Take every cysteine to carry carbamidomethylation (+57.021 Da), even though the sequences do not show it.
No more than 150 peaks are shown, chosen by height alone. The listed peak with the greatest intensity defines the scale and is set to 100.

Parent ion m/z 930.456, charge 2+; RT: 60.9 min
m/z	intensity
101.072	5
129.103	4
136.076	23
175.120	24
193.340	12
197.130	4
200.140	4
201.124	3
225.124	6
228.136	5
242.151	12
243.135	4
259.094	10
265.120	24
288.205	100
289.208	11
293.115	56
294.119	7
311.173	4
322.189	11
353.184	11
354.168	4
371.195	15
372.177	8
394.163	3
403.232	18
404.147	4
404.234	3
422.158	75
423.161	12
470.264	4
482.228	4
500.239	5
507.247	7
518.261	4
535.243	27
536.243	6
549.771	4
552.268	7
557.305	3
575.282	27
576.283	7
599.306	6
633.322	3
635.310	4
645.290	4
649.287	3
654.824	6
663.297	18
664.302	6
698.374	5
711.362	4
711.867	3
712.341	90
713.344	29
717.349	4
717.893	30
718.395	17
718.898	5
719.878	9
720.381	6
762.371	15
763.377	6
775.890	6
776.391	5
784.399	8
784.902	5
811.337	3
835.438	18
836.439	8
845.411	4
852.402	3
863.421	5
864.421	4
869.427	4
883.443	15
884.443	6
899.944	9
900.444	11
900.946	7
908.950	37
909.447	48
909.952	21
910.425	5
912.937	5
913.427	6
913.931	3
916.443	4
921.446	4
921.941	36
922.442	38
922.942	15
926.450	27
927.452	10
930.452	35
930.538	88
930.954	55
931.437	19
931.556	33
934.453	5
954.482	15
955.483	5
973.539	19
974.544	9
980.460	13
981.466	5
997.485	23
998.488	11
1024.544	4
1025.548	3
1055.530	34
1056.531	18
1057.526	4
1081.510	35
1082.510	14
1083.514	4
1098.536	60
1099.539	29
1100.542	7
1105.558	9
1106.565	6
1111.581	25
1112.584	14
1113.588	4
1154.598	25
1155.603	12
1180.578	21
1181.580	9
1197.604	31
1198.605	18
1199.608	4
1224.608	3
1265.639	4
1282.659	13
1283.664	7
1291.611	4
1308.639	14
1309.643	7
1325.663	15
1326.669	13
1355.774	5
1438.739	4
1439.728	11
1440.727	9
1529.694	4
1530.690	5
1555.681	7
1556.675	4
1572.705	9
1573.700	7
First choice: YEELQVTAGR(cit)HGDDLR - 99%
Chemical formula: C78H122N24O29
Cleavages seen: 14 of 15
Identified fragments: 175.12 [y(1)]; 288.21 [y(2)]; 403.23 [y(3)]; 518.26 [y(4)]; 575.28 [y(5)]; 712.34 [y(6)]; 869.43 [y(7)]; 926.45 [y(8)]; 997.49 [y(9)]; 1098.54 [y(10)]; 549.77 [y(10)++]; 1197.60 [y(11)]; 599.31 [y(11)++]; 1325.66 [y(12)]; 1438.74 [y(13)]; 719.88 [y(13)++]; 784.40 [y(14)++]; 293.12 [b(2)]; 422.16 [b(3)]; 535.24 [b(4)]; 663.30 [b(5)]; 762.37 [b(6)]; 863.42 [b(7)]; 934.45 [b(8)]; 1572.71 [b(14)]; 852.40 [y(7)-NH3]; 980.46 [y(9)-NH3]; 1081.51 [y(10)-NH3]; 1180.58 [y(11)-NH3]; 1308.64 [y(12)-NH3]; 654.82 [y(12)-NH3++]; 711.36 [y(13)-NH3++]; 775.89 [y(14)-NH3++]; 404.15 [b(3)-H2O]; 645.29 [b(5)-H2O]; 845.41 [b(7)-H2O]; 916.44 [b(8)-H2O]; 1555.68 [b(14)-NH3]; 265.12 [a(2)]; 394.16 [a(3)]; 507.25 [a(4)]; 635.31 [a(5)]; 921.45 [precursor-H2O++]; 921.94 [precursor-NH3++]; 930.45 [precursor++]; 200.14 [internal QV-CO]; 201.12 [internal VT]; 225.12 [internal EL-H2O]; 228.14 [internal QV]; 242.15 [internal LQ]; 243.14 [internal EL]; 259.09 [internal EE]; 353.18 [internal ELQ-H2O]; 354.17 [internal EEL-H2O]; 371.20 [internal ELQ]; 372.18 [internal EEL]; 470.26 [internal ELQV]; 500.24 [internal EELQ]; 101.07 [Q immonium]; 136.08 [Y immonium]; 289.21 [y(2) isotope]; 294.12 [b(2) isotope]; 404.23 [y(3) isotope]; 423.16 [b(3) isotope]; 536.24 [b(4) isotope]; 576.28 [y(5) isotope]; 664.30 [b(5) isotope]; 711.87 [y(13)-NH3++ isotope]; 713.34 [y(6) isotope]; 720.38 [y(13)++ isotope]; 763.38 [b(6) isotope]; 776.39 [y(14)-NH3++ isotope]; 784.90 [y(14)++ isotope]; 864.42 [b(7) isotope]; 922.44 [precursor-NH3++ isotope]; 922.94 [precursor-NH3++ 2nd isotope]; 927.45 [y(8) isotope]; 930.95 [precursor++ isotope]; 981.47 [y(9)-NH3 isotope]; 998.49 [y(9) isotope]; 1082.51 [y(10)-NH3 isotope]; 1083.51 [y(10)-NH3 2nd isotope]; 1099.54 [y(10) isotope]; 1100.54 [y(10) 2nd isotope]; 1181.58 [y(11)-NH3 isotope]; 1198.61 [y(11) isotope]; 1199.61 [y(11) 2nd isotope]; 1309.64 [y(12)-NH3 isotope]; 1326.67 [y(12) isotope]; 1556.68 [b(14)-NH3 isotope]; 1573.70 [b(14) isotope]

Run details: Derived from Homo sapiens. Recorded for this sample: material: saliva; clinical group: healthy; fraction: 2. Proteolytic enzyme: trypsin. Fragment ions were generated by HCD.